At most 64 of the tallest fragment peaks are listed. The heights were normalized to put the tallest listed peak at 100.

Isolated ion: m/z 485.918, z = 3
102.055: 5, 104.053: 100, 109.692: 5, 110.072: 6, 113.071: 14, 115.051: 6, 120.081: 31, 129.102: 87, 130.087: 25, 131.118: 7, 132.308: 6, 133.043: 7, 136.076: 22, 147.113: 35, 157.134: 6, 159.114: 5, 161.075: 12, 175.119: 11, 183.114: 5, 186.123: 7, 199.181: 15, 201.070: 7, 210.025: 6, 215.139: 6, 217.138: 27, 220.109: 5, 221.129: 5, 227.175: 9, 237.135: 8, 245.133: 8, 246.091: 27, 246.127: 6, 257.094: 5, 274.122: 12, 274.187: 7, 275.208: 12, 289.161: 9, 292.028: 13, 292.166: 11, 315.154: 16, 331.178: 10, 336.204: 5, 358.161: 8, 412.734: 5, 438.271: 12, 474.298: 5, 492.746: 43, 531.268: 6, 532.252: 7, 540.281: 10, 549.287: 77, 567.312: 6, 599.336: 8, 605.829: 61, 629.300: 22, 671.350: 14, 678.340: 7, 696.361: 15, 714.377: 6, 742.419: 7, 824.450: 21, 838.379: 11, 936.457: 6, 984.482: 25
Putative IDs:
1. GGMILC(+57.02)KEEYKK	0.99
Explained intensity: 70%
Bond coverage: 10 of 11
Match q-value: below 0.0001
Protein's organism: Staphylococcus aureus
Neutral mass: 1454.732 Da
What each peak is: 102.055 = Imm-E | 104.053 = Imm-M | 115.051 = b2 | 129.102 = y1-H2O | 130.087 = y1-NH3 | 133.043 = Imm-C(cam) | 136.076 = Imm-Y | 147.113 = y1 | 199.181 = int IL-CO | 217.138 = int MI-CO | 227.175 = int IL | 245.133 = int MI | 246.091 = b3 | 246.127 = int LC(+57.02)-CO | 274.122 = int LC(+57.02) | 275.208 = y2 | 292.166 = int YK | 412.734 = y6 2+ | 438.271 = y3 | 492.746 = y7 2+ | 540.281 = y8-H2O 2+ | 549.287 = y8 2+ | 567.312 = y4 | 605.829 = y9 2+ | 671.350 = y10 2+ | 678.340 = y5-H2O | 696.361 = y5 | 824.450 = y6 | 984.482 = y7

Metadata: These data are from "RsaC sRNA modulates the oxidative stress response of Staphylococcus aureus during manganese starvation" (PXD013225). Derived from Staphylococcus aureus. Cytoplasmic protein extracts from cells grown 6 h, trypsin digestion, label-free spectral count nanoLC-MS/MS (TripleTOF 5600 or Q Exactive), in triplicate. Conditions of this sample: material: cytoplasmic proteins; method: label-free nanoLC-MS/MS. Proteolytic enzyme: trypsin.